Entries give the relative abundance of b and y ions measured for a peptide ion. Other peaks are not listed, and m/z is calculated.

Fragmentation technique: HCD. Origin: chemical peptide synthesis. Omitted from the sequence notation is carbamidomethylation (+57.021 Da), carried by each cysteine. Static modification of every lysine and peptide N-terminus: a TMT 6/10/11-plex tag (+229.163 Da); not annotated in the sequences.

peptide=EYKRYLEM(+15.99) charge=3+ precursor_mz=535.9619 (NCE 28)
166.053 , 40 y1
295.096 , 17 y2
408.180 , 4 y3
599.853 , 78 b5²⁺
656.395 , 62 b6²⁺
720.916 , 100 b7²⁺

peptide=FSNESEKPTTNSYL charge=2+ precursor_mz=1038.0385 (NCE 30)
295.165 , 6 y2
377.239 , 37 b1
464.271 , 15 b2
578.314 , 12 b3
597.288 , 1 y5
640.848 , 86 b7²⁺
641.348 , 27 y9²⁺
689.374 , 8 b8²⁺
707.356 , 33 b4
739.898 , 35 b9²⁺
790.422 , 34 b10²⁺
794.388 , 11 b5
795.388 , 36 y7
847.443 , 79 b11²⁺
890.960 , 100 b12²⁺
923.431 , 38 b6
972.491 , 76 b13²⁺
1152.646 , 23 y8
1280.689 , 32 b7
1281.689 , 13 y9
1368.721 , 13 y10
1478.789 , 3 b9
1497.763 , 3 y11
1611.806 , 3 y12
1698.838 , 7 y13

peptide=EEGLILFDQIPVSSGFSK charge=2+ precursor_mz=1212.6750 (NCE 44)
359.213 , 34 b1
376.276 , 19 y1
463.308 , 18 y2
488.255 , 37 b2
545.277 , 85 b3
610.376 , 7 y3
658.361 , 100 b4
667.398 , 10 y4
754.430 , 10 y5
771.445 , 57 b5
841.462 , 15 y6
884.529 , 21 b6
940.530 , 3 y7
1031.597 , 4 b7
1037.583 , 21 y8
1146.624 , 19 b8
1150.667 , 1 y9
1274.683 , 4 b9

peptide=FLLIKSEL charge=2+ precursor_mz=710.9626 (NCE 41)
132.102 , 2 y1
377.239 , 87 b1
490.323 , 83 b2
537.378 , 18 b5²⁺
580.894 , 8 b6²⁺
603.407 , 100 b3
645.415 , 14 b7²⁺
705.434 , 47 y4
716.491 , 41 b4
818.518 , 31 y5
931.603 , 28 y6
1044.687 , 17 y7

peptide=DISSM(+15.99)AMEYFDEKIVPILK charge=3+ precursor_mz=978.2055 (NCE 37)
345.197 , 28 b1
350.252 , 1 y4²⁺
376.276 , 26 y1
458.281 , 13 b2
489.360 , 19 y2
545.313 , 8 b3
602.444 , 3 y3
632.345 , 8 b4
634.957 , 10 y7²⁺
699.497 , 100 y4
756.992 , 5 y9²⁺
779.381 , 2 b5
798.565 , 17 y5
830.526 , 3 y10²⁺
850.418 , 3 b6
911.649 , 7 y6
912.058 , 5 y11²⁺
976.579 , 2 y12²⁺
1011.484 , 4 b13²⁺
1042.099 , 3 y13²⁺
1068.026 , 4 b14²⁺
1077.618 , 3 y14²⁺
1110.501 , 3 b8
1117.560 , 5 b15²⁺

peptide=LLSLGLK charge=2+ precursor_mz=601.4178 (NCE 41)
343.254 , 100 b1
376.276 , 64 y1
456.338 , 54 b2
489.360 , 18 y2
543.370 , 59 b3
546.381 , 66 y3
656.454 , 22 b4
659.465 , 29 y4
713.476 , 44 b5
746.497 , 54 y5
826.560 , 16 b6
859.581 , 40 y6

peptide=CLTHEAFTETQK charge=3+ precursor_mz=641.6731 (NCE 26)
303.195 , 3 y3²⁺
371.199 , 14 b4²⁺
376.276 , 27 y1
390.201 , 1 b1
418.240 , 3 y5²⁺
435.721 , 60 b5²⁺
471.239 , 100 b6²⁺
491.774 , 1 y6²⁺
504.334 , 25 y2
527.293 , 2 y7²⁺
544.773 , 52 b7²⁺
595.297 , 22 b8²⁺
604.333 , 23 b3
605.382 , 49 y3
659.819 , 34 b9²⁺
710.342 , 13 b10²⁺
734.425 , 33 y4
741.392 , 10 b4
774.372 , 6 b11²⁺
835.472 , 45 y5
870.434 , 4 b5
941.471 , 5 b6
982.541 , 24 y6
1053.578 , 14 y7
1088.540 , 3 b7
1182.620 , 2 y8

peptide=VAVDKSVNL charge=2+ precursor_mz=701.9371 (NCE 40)
132.102 , 7 y1
329.239 , 97 b1
400.276 , 87 b2
486.318 , 20 b5²⁺
499.344 , 33 b3
529.834 , 50 b6²⁺
579.368 , 20 b7²⁺
614.371 , 100 b4
636.390 , 23 b8²⁺
789.503 , 43 y5
904.530 , 23 y6
1003.599 , 13 y7
1074.636 , 23 y8

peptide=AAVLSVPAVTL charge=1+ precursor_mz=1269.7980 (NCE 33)
301.207 , 7 b1
372.244 , 19 b2
471.313 , 39 b3
500.308 , 9 y5
584.397 , 42 b4
599.376 , 1 y6
671.429 , 100 b5
770.497 , 49 b6
867.550 , 1 b7
938.587 , 8 b8
1037.656 , 6 b9
1138.703 , 2 b10

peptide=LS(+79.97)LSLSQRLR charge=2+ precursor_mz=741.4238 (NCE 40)
175.119 , 71 y1
288.203 , 31 y2
343.254 , 100 b1
659.395 , 8 y5
859.511 , 11 y7
972.595 , 6 y8

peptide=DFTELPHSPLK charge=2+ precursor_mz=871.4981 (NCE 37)
345.197 , 33 b1
376.276 , 74 y1
489.360 , 9 y2
492.266 , 18 b2
578.795 , 2 b8²⁺
586.413 , 77 y3
593.313 , 24 b3
673.445 , 47 y4
722.356 , 100 b4
810.503 , 12 y5
835.440 , 61 b5
907.556 , 40 y6
932.493 , 8 b6
1020.640 , 4 y7
1069.552 , 10 b7
1156.584 , 5 b8
1366.720 , 6 b10

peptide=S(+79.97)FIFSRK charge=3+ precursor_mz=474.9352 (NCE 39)
266.692 , 8 y2²⁺
310.208 , 23 y3²⁺
376.276 , 100 y1
383.742 , 64 y4²⁺
397.169 , 27 b1
440.284 , 27 y5²⁺
513.819 , 41 y6²⁺
524.265 , 4 b6²⁺
544.237 , 7 b2
619.409 , 4 y3
657.321 , 26 b3
766.477 , 7 y4